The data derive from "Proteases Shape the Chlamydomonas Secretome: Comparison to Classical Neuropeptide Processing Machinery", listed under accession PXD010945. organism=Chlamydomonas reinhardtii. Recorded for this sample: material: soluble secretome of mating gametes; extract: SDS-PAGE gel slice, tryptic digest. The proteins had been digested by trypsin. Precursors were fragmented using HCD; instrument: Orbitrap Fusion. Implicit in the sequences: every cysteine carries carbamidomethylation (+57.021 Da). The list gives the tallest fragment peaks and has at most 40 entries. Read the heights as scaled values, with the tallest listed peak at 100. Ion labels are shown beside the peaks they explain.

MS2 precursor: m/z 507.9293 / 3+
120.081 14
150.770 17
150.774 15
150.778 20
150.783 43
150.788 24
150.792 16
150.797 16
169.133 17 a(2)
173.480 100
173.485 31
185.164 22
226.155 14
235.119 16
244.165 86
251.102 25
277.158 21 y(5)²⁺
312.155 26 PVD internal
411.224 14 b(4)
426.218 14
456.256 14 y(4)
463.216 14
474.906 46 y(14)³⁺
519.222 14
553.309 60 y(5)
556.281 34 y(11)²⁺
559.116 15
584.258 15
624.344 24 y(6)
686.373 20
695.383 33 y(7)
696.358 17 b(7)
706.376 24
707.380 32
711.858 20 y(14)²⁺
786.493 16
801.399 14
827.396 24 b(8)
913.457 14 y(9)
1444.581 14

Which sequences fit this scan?
VPVDPTSMAAPHATK (prob. 0.99)